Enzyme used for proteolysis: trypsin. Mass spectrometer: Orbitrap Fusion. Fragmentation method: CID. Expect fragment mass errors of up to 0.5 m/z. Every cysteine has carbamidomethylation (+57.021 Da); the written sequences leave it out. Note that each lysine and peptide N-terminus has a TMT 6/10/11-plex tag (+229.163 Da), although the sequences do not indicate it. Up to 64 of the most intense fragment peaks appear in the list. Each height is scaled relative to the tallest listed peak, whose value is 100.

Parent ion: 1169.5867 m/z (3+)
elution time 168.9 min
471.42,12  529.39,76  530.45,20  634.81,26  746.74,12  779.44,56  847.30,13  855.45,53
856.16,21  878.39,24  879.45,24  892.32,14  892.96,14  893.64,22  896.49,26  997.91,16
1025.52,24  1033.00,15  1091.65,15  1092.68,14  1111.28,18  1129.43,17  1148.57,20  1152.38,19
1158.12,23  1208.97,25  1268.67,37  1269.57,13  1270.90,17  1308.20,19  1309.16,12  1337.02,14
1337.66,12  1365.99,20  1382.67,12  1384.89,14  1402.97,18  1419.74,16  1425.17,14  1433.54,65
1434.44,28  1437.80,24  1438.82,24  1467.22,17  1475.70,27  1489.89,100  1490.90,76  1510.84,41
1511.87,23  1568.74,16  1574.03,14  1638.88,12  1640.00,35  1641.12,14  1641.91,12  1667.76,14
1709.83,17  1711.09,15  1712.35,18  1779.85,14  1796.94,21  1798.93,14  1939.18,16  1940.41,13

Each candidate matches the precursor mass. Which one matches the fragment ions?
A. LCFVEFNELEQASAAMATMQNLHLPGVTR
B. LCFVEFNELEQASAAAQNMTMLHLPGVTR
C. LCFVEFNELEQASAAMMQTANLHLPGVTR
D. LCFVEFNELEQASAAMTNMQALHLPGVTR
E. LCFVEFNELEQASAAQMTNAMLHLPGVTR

Choose D, LCFVEFNELEQASAAMTNMQALHLPGVTR.

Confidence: 99%
Annotated peaks:
m/z 1489.89: b24^2
m/z 529.39: y5
m/z 1433.54: b23^2
m/z 779.44: y7
m/z 1510.84: b10
m/z 1268.67: b8
m/z 1640.00: y15
m/z 1025.52: b6
m/z 1437.80: y13
m/z 878.39: b5
m/z 1438.82: y13 isotope
m/z 1511.87: b10 isotope
m/z 856.16: y16^2
m/z 1796.94: b13
m/z 530.45: y5 isotope
m/z 1308.20: b21^2
m/z 1111.28: y21-H2O^2
m/z 1709.83: b12
m/z 1568.74: y14
m/z 1091.65: y10
m/z 1779.85: b13-NH3
m/z 1574.03: y28-H2O^2
m/z 1641.12: y15 isotope
m/z 1269.57: b8 isotope
m/z 1638.88: b11